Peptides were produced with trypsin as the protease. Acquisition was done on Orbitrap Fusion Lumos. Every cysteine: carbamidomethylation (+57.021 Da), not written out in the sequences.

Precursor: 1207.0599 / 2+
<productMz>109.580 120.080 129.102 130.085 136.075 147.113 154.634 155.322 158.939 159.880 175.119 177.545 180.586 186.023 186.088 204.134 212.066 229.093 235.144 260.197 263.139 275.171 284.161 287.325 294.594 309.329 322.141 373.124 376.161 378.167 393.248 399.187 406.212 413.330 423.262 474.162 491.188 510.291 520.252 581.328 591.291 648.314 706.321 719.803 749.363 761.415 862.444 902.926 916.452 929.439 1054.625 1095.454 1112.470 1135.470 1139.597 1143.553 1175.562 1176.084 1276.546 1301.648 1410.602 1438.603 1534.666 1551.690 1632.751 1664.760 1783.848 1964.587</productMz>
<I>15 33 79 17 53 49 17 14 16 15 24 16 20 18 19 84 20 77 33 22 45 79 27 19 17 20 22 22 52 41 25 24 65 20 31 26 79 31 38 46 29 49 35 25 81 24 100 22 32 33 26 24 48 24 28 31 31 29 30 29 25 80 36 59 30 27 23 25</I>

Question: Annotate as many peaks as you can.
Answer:
120.080 → F immonium
129.102 → y1-H2O
130.085 → y1-NH3
136.075 → Y immonium
147.113 → y1
186.088 → int AN
204.134 → y2
212.066 → b2-NH3
229.093 → b2
275.171 → y3
376.161 → b3
406.212 → y4
474.162 → b4-NH3
491.188 → b4
520.252 → y5
591.291 → y6
648.314 → y7
719.803 → b11^2+
749.363 → y8
862.444 → y9
902.926 → b15-H2O^2+
1095.454 → b9-NH3
1112.470 → b9
1301.648 → y12
1410.602 → a11
1438.603 → b11
1534.666 → b12-NH3
1551.690 → b12
1664.760 → b13

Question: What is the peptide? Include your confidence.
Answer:
  NNFDIQNHEYYIITGANMAGK [0.99]

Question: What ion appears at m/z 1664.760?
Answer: Ion: b13. m/z: 1664.760. Corresponds to the first 13 residues (NNFDIQNHEYYII), charge 1+.

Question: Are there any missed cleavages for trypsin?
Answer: It has none.